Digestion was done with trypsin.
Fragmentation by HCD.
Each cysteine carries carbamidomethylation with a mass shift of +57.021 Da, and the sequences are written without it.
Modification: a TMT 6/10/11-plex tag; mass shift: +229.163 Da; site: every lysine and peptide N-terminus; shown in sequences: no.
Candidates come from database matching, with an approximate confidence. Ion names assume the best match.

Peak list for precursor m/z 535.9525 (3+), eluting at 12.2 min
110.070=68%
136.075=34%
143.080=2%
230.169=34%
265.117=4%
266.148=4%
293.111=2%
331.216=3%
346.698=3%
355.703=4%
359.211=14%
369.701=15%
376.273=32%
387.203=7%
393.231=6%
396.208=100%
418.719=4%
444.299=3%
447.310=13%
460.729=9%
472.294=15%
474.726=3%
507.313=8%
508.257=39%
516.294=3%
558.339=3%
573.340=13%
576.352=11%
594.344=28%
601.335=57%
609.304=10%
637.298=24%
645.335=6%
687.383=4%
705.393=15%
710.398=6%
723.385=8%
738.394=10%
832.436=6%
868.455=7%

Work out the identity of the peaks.
| m/z | ion |
|---|---|
| 376.273 | y1 |
| 447.310 | y2 |
| 576.352 | y3 |
| 705.393 | y4 |
| 868.455 | y5 |
| 359.211 | b1 |
| 472.294 | b2 |
| 601.335 | b3 |
| 738.394 | b4 |
| 369.701 | b4^2+ |
| 558.339 | y3-H2O |
| 687.383 | y4-H2O |
| 331.216 | a1 |
| 444.299 | a2 |
| 573.340 | a3 |
| 710.398 | a4 |
| 265.117 | internal YE-CO |
| 293.111 | internal YE |
| 110.070 | imm. H |
| 136.075 | imm. Y |
| 230.169 | whole tag |

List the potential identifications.
ELEHYEEAK [firm]